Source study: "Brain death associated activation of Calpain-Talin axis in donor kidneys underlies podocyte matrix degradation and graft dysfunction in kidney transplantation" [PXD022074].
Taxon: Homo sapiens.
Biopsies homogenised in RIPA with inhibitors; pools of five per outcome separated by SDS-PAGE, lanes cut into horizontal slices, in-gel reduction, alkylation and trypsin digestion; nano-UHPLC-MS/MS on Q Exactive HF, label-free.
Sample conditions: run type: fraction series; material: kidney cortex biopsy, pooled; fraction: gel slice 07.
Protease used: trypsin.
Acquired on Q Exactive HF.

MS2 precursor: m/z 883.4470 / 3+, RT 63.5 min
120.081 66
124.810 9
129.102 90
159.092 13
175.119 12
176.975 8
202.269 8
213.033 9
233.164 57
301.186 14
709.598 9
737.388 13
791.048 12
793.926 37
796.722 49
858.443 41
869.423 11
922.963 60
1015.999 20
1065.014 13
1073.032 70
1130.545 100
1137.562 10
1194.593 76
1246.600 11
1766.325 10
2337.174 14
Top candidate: FIKDNWEELYNRYQGGFLISR
Confidence: 99%
Modified residues: none | Precursor error: +0.3 ppm | Bonds covered: 10 of 20 | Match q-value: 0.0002 | Protein: Puromycin-sensitive aminopeptidase (NPEPPS, P55786) | Protein's organism: Homo sapiens | Observed mass: 2647.319 Da | Stretches of unproven order: F1-I2, Y10-L18, I19-S20
Interpreted peaks: imm(F) at 120.081 | imm(W) at 159.092 | y1 at 175.119 | a2 at 233.164 | y12^2+ at 737.388 | y13^2+ at 793.926 | y14^2+ at 858.443 | y15^2+ at 922.963 | y16^2+ at 1015.999 | y17^2+ at 1073.032 | y18^2+ at 1130.545 | b18^2+ at 1137.562 | y19^2+ at 1194.593